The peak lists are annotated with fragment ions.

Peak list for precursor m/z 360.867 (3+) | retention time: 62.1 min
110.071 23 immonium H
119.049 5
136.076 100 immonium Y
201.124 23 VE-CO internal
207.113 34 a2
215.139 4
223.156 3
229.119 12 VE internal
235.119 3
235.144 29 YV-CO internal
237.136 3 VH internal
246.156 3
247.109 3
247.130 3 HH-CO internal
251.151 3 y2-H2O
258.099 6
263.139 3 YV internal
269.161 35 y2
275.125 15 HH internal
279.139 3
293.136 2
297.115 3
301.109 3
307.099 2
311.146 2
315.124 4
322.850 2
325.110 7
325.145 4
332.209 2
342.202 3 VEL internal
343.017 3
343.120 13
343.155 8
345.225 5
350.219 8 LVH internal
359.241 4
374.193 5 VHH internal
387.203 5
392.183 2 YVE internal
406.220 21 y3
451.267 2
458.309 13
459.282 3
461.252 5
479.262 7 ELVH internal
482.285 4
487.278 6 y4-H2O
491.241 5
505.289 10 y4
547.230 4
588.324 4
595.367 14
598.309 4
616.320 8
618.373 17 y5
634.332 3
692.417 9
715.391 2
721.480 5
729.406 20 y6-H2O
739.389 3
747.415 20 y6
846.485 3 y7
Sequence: AYVELVHHI (99%)
Modified residues: none
Molecular formula: C51H77N13O13
Theoretical neutral mass: 1079.5764 Da
Protein: Mitochondrial tRNA methylthiotransferase CDK5RAP1 (CDK5RAP1, Q96SZ6)
Organism: Homo sapiens
Neutral mass: 1079.579 Da
Order not shown by the fragments: A1-Y2, H8-I9

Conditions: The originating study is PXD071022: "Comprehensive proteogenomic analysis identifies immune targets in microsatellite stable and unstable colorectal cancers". The material is from Homo sapiens. Conditions of this sample: material: primary tumor tissue (sigmoid colon); clinical group: colon adenocarcinoma; extract: HLA class I peptides (W6/32 immunoprecipitation). Enzyme: none (no digestion step). Acquisition was done on Orbitrap Ascend.